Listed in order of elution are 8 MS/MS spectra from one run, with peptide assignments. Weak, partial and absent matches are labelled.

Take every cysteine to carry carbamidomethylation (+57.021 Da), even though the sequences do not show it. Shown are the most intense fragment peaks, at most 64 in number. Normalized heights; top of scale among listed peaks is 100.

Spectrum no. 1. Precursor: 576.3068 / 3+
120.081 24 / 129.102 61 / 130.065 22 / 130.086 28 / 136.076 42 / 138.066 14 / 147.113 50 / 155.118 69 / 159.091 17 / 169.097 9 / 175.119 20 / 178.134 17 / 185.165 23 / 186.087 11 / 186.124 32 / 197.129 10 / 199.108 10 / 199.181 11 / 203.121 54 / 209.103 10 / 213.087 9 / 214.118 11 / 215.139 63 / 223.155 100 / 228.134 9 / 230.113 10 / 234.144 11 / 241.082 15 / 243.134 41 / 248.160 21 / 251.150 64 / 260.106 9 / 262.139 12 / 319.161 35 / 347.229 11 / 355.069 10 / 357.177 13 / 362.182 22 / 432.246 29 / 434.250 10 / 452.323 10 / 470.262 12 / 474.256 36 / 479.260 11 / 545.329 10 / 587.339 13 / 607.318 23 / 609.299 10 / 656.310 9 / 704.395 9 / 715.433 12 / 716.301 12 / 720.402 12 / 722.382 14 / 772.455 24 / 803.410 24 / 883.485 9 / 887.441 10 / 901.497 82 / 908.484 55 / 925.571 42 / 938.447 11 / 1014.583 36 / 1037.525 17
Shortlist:
1. VMQEEGQPLKLPETK (confidence 90%)
Formula: C75H127N19O25S
Organism: Dicentrarchus labrax
Fragment assignments: y1-H2O 129.102; a2 203.121; y1 147.113; y8 925.571; y4 474.256; y1-NH3 130.086; y2 248.160; y5 587.339; y6 715.433
Further peaks fit a co-eluting peptide: HIEVQILGDK (2+, m/z 576.32): b2 251.150; y2 262.139; y3 319.161; y4 432.246; b4 479.260; y5 545.329; b5 607.318; b6 720.402; y7 772.455; y8 901.497; y9 1014.583

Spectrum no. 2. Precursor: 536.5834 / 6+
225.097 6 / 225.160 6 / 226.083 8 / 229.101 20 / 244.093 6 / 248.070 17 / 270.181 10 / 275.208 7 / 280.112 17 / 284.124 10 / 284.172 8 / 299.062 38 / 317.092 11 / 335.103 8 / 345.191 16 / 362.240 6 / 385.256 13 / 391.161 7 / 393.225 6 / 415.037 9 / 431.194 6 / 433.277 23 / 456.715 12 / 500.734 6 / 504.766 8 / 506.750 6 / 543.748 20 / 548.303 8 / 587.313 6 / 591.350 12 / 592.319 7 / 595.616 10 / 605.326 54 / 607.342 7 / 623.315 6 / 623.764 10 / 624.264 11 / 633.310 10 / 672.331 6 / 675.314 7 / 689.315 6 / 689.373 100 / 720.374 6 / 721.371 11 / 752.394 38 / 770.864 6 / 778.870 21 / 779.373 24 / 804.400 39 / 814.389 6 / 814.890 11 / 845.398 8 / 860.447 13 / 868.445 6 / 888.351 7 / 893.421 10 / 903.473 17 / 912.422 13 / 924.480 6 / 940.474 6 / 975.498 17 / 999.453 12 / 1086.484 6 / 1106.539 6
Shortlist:
1. LPMPNLRDELHHSGWNACSSCFGDASKK (confidence 90%)
Formula: C136H208N42O43S3
Organism: Dicentrarchus labrax
Fragment assignments: y6 605.326; y7 752.394; y4 433.277; y10^2 543.748; y8 912.422; y8^2 456.715; y9 999.453; y11^2 M+1 624.264; int. CSS-H2O 317.092; b16^3 633.310; y11^2 623.764; int. CSS 335.103; y5 548.303; y2 275.208; int. FGDA 391.161; y10 1086.484; y6-H2O 587.313; y3 362.240; int. GDA 244.093

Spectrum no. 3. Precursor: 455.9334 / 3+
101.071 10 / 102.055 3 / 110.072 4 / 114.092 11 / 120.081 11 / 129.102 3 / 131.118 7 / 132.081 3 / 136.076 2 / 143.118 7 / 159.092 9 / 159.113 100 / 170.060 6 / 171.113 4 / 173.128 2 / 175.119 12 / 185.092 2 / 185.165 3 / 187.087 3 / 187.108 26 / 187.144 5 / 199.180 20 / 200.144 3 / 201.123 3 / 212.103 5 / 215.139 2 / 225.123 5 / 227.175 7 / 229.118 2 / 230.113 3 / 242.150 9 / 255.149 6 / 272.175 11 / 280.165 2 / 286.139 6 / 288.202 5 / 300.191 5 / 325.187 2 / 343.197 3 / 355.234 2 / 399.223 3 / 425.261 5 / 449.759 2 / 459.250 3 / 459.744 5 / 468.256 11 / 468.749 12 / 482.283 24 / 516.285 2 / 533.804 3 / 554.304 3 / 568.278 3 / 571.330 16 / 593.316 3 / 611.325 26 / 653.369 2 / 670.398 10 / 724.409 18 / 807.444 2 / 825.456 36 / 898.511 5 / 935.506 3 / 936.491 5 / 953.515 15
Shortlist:
1. SVILQTLEGHLR (confidence 99%)
Formula: C60H104N18O18
Organism: Dicentrarchus labrax
Fragment assignments: a2 159.113; y7 825.456; b2 187.108; y5 611.325; y4 482.283; int. IL-CO 199.180; y6 724.409; y8 953.515; y8-NH3^2 468.749; y1 175.119; y8-H2O^2 468.256; immonium Q 101.071; int. LQ 242.150; int. IL 227.175; y8-NH3 936.491; b3 300.191; int. TL-CO 187.144; y3 425.261; y2 288.202; int. QT-H2O 212.103; immonium H 110.072; int. LQT 343.197; immonium E 102.055; int. QT 230.113; y5-H2O 593.316; y8-H2O 935.506; y9^2 533.804; int. LQT-H2O 325.187; int. ILQ 355.234; y7-H2O 807.444; int. TL 215.139

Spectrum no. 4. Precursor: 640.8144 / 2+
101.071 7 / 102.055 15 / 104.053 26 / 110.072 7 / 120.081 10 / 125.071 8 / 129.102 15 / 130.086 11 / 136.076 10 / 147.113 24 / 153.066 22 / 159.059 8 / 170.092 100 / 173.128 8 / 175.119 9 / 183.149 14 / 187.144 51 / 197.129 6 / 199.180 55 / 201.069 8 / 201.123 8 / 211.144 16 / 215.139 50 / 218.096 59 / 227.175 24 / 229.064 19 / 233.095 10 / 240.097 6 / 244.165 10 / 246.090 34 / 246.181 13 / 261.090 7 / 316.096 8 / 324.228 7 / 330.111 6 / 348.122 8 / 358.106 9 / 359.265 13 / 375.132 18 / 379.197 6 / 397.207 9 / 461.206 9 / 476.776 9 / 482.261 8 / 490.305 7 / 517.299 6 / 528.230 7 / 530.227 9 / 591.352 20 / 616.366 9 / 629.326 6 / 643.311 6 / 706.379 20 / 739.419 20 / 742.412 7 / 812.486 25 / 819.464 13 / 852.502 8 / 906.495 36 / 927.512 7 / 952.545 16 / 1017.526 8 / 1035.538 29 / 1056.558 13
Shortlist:
1. NMESLDTMLVK (confidence 99%)
Formula: C53H93N13O19S2
Organism: Dicentrarchus labrax
Fragment assignments: a2 218.096; y8 906.495; b2 246.090; y9 1035.538; immonium M 104.053; y1 147.113; y5 591.352; y6 706.379; b2-NH3 229.064; b3 375.132; y1-H2O 129.102; immonium E 102.055; y3 359.265; y7 819.464; y2 246.181; y1-NH3 130.086; int. MESL 461.206; b3-NH3 358.106; int. MES 348.122; y9-H2O 1017.526; y4 490.305; int. MES-H2O 330.111

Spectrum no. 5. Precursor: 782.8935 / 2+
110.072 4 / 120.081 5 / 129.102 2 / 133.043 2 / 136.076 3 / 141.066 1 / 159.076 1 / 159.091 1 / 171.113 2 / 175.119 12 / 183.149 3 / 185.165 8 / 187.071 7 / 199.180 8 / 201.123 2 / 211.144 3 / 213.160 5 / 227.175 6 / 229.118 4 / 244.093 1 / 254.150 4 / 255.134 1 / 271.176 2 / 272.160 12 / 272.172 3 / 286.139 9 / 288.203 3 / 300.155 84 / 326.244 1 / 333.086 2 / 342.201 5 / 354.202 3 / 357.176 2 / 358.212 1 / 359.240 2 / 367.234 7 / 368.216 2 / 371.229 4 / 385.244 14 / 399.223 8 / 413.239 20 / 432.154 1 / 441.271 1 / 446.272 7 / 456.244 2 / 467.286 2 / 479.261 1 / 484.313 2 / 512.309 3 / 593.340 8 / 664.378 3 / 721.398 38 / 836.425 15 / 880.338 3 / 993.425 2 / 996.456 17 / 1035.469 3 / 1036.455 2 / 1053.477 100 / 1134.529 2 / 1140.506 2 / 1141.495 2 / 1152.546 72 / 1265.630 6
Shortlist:
1. ADLIVGCDGAFSAIR (confidence 99%)
Formula: C67H109N19O22S
Fragment assignments: y10 1053.477; b3 300.155; y11 1152.546; y7 721.398; b4 413.239; y9 996.456; y8 836.425; a4 385.244; y1 175.119; a3 272.160; y5 593.340; int. LI-CO 199.180; int. IV-CO 185.165; y4 446.272; b2 187.071; int. LI 227.175; y12 1265.630; immonium F 120.081; int. IV 213.160; int. DLI 342.201; int. DL 229.118; y2 288.203; y6 664.378; b5 512.309; y10-H2O 1035.469; a5 484.313; y3 359.240; y10-NH3 1036.455; immonium C(cam) 133.043; int. DL-CO 201.123; y11-H2O 1134.529; int. GCD 333.086; y2-NH3 271.176; a2 159.076; int. LIV 326.244; int. VGCD 432.154; int. DLIV 441.271; int. DGA 244.093

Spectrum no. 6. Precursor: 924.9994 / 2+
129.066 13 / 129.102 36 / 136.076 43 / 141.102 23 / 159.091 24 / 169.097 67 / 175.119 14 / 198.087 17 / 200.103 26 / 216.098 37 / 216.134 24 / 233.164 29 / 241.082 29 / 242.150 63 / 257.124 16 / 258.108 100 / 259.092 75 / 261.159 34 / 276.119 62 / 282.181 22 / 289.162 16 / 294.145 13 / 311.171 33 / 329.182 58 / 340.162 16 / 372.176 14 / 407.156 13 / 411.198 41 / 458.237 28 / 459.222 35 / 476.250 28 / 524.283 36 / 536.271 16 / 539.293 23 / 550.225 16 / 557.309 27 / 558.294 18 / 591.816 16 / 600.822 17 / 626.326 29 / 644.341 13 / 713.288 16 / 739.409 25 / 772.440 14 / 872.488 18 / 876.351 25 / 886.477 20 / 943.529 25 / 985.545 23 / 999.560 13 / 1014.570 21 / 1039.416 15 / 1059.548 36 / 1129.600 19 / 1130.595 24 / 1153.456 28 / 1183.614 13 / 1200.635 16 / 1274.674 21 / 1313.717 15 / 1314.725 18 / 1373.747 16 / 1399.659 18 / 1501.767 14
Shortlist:
1. QSLFVSKPGGGAAIFLQE (confidence 99%)
Formula: C85H133N21O25
Organism: Dicentrarchus labrax
Fragment assignments: y2-H2O 258.108; y2-NH3 259.092; int. LQ 242.150; y2 276.119; b3 329.182; int. PGGGAA 411.198; b2 216.098; y11 1059.548; b4-NH3 459.222; int. LF 261.159; b3-H2O 311.171; int. LF-CO 233.164; b4-H2O 458.237; b4 476.250; b5-H2O 557.309; int. GAA 200.103; int. SK 216.134; b12 M+1 1130.595; y13 1274.674; b12 1129.600; b5-NH3 558.294; b14 M+1 1314.725; b2-H2O 198.087; b13^2 600.822; y14 1373.747; b13-H2O^2 591.816; b13 1200.635; int. PGGGA 340.162; int. GGAA 257.124; y4 536.271; b14 1313.717; y3-NH3 372.176; b7-H2O 772.440; b13-NH3 1183.614; int. GA 129.066; b6-H2O 644.341

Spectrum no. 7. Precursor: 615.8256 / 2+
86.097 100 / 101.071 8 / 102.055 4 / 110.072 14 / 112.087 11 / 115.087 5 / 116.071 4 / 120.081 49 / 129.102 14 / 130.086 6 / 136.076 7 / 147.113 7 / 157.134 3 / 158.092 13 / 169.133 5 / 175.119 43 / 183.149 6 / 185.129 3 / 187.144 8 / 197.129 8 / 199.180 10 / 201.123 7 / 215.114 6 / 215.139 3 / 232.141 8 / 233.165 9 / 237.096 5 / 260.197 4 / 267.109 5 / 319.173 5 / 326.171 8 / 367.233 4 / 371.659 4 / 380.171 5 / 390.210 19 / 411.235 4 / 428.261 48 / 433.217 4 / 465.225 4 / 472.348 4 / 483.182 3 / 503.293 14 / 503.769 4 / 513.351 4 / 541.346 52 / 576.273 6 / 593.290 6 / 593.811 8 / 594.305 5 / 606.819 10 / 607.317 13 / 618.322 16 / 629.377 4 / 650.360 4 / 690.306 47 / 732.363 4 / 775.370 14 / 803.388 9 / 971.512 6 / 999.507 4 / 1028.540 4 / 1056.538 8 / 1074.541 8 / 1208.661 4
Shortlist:
1. QISVAAQDSVGR (confidence 45%)
Fragment assignments: immonium L/I 86.097; y1 175.119; p-NH3^2 607.317; y1-NH3 158.092; immonium R-NH3 112.087; p-H2O^2 606.819; y8 803.388; b11 1056.538; y2 232.141; a1 101.071; a10 971.512; y2-NH3 215.114; b10 999.507; a11 1028.540; y7 732.363

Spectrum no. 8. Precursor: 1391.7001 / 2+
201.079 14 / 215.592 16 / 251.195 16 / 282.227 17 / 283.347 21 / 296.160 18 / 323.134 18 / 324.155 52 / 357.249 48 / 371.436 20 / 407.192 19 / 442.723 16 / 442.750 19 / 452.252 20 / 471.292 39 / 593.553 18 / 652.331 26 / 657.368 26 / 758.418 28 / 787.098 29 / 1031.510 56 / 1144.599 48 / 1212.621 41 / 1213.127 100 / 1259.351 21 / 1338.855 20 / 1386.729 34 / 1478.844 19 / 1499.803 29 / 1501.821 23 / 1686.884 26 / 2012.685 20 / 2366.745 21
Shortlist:
1. ETQPPETVQSWIELLSGETWNPLK (confidence 90%)
Formula: C126H192N30O41
Organism: Dicentrarchus labrax
Fragment assignments: y21^2 M+1 1213.127; y9 1031.510; int. PPE 324.155; y3 357.249; y10 1144.599; y21^2 1212.621; y4 471.292; y12 1386.729; y13 1499.803; y6 758.418; y5 657.368; int. PPETVQ 652.331

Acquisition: Origin (species): Dicentrarchus labrax. Recorded for this sample: material: liver; time: 85 days of feeding. Digested with trypsin. Instrument for these spectra: Q Exactive.